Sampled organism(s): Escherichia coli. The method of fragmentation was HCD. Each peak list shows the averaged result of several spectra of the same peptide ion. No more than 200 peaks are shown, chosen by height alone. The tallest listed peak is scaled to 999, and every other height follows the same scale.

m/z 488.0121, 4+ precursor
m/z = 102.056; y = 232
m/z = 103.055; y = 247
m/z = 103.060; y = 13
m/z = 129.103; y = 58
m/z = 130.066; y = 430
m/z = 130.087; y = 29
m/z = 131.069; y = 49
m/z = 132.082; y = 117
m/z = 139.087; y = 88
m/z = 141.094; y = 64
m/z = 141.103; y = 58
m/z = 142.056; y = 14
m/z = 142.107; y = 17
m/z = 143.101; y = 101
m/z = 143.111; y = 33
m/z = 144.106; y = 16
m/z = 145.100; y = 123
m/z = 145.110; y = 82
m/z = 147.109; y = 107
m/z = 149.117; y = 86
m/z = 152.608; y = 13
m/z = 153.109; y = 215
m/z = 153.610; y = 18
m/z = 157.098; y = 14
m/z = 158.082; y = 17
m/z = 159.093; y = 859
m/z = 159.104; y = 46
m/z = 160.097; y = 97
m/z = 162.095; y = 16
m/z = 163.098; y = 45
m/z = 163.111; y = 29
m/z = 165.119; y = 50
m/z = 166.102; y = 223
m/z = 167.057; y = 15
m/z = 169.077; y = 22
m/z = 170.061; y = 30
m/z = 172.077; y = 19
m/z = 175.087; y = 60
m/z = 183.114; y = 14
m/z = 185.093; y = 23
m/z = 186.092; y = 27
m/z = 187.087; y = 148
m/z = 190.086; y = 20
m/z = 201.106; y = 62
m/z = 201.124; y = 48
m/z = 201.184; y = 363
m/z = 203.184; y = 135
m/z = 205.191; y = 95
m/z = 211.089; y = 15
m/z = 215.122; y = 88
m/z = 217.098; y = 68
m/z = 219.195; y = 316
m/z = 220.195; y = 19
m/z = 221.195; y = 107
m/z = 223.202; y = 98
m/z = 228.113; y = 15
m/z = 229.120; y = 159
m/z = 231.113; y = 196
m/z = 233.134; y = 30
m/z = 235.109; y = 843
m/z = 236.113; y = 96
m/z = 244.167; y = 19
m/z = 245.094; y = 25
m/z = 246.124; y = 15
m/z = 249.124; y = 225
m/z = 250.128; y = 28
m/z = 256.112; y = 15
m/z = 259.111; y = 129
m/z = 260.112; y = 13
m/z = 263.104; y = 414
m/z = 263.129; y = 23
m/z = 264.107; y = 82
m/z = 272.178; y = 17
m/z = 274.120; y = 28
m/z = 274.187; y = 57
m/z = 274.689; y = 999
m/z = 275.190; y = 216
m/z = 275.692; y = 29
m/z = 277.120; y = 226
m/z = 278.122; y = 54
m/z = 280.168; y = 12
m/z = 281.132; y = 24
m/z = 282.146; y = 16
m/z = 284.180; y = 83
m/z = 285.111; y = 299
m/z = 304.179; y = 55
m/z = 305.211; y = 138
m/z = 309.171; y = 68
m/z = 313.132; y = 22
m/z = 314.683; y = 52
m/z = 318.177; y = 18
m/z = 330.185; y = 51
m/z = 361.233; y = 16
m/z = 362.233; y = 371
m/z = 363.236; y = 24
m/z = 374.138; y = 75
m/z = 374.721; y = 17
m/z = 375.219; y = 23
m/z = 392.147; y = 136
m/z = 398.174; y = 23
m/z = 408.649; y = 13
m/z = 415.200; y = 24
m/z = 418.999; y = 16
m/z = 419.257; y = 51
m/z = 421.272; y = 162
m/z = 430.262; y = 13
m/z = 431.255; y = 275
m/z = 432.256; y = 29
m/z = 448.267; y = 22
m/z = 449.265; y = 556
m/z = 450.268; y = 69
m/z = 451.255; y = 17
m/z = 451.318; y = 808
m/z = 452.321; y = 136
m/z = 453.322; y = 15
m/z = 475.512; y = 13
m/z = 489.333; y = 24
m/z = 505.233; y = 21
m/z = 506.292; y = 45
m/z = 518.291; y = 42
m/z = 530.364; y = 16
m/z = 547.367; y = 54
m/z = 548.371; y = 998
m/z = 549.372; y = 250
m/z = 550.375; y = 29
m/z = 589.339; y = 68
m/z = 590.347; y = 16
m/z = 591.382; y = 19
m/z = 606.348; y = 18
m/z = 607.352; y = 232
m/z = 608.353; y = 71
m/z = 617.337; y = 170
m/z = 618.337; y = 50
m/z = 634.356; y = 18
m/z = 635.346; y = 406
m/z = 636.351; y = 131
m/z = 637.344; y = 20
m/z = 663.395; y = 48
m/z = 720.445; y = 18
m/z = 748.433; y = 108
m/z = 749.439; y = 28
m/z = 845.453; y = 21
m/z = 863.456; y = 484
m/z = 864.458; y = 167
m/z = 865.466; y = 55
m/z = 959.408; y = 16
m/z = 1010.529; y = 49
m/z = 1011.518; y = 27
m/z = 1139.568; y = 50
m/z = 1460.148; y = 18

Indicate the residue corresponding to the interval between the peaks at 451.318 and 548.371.
The residue matching the gap of 97.053 is proline (P), residue mass 97.053.

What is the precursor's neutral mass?
1948.019 Da. Working: subtract the proton mass 1.00728 from the m/z, then multiply by 4.

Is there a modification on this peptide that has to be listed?
Yes, the peptide bears an iTRAQ 8-plex tag on the N-terminus and an iTRAQ 8-plex tag on K11.

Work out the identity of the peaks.
102.06 Imm-E, 103.06 Imm-E 13C, 159.09 Imm-W, 160.10 Imm-W 13C, 201.12 int. LD-CO, 229.12 int. LD, 235.11 int. DF-CO, 236.11 int. DF-CO 13C, 246.12 int. SW-CO, 249.12 int. FE-CO, 250.13 int. FE-CO 13C, 256.11 int. SW-H2O, 259.11 int. FE-H2O, 260.11 int. FE-H2O 13C, 263.10 int. DF, 264.11 int. DF 13C, 274.12 int. SW, 274.69 y(2)^2, 275.19 y(2)^2 13C, 275.69 y(2)^2 13C2, 277.12 int. FE, 278.12 int. FE 13C, 305.21 tag ion, 362.23 b(1), 363.24 b(1) 13C, 374.14 int. DFE-H2O, 392.15 int. DFE, 415.20 int. WLD, 421.27 a(2), 431.26 b(2)-H2O, 432.26 b(2)-H2O 13C, 449.27 b(2), 450.27 b(2) 13C, 451.32 y(1), 452.32 y(1) 13C, 453.32 y(1) 13C2, 505.23 int. LDFE, 530.36 y(2)-H2O, 548.37 y(2), 549.37 y(2) 13C, 550.38 y(2) 13C2, 607.35 a(3), 608.35 a(3) 13C, 617.34 b(3)-H2O, 618.34 b(3)-H2O 13C, 635.35 b(3), 636.35 b(3) 13C, 637.34 b(3) 13C2, 663.40 y(3), 748.43 b(4), 749.44 b(4) 13C, 845.45 b(5)-H2O, 863.46 b(5), 864.46 b(5) 13C, 865.47 b(5) 13C2, 1010.53 b(6), 1011.52 b(6) 13C, 1139.57 b(7)

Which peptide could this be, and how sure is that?
[iTRAQ8plex]-GSWLDFEFDPK[iTRAQ8plex]
Certainty: very high
Competing matches: n/a